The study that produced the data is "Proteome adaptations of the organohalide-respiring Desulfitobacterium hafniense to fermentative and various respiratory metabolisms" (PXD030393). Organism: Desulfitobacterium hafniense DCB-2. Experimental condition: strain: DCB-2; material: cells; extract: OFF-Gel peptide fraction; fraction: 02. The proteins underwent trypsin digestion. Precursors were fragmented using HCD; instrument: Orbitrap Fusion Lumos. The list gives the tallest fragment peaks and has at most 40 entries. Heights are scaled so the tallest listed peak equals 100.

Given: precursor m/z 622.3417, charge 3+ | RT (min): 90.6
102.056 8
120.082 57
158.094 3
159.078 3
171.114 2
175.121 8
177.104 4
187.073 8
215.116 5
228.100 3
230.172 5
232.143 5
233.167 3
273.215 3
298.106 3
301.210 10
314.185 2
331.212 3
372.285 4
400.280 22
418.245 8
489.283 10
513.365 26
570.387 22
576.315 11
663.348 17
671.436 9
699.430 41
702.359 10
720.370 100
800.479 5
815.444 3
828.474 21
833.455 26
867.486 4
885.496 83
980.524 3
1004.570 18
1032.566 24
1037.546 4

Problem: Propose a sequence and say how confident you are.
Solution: (tmt)-AVLGEEGFIGSSASVGR
Confidence: 99%

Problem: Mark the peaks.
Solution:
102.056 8 immonium E
120.082 57 immonium F
158.094 3 y_1-17
159.078 3 SA internal
171.114 2 LG internal
175.121 8 y_1
177.104 4 ?
187.073 8 GE internal
215.116 5 y_2-17
228.100 3 ?
230.172 5 intact tag
232.143 5 y_2
233.167 3 ?
273.215 3 a_1
298.106 3 ?
301.210 10 b_1
314.185 2 y_3-17
331.212 3 y_3
372.285 4 a_2
400.280 22 b_2
418.245 8 y_4
489.283 10 y_5
513.365 26 b_3
570.387 22 b_4
576.315 11 y_6
663.348 17 y_7
671.436 9 a_5
699.430 41 b_5
702.359 10 y_8-18
720.370 100 y_8
800.479 5 a_6
815.444 3 y_9-18
828.474 21 b_6
833.455 26 y_9
867.486 4 b_7-18
885.496 83 b_7
980.524 3 y_10
1004.570 18 a_8
1032.566 24 b_8
1037.546 4 y_11

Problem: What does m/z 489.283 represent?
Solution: What appears at m/z 489.283 is y_5, namely the last 5 residues (ASVGR), charge 1+.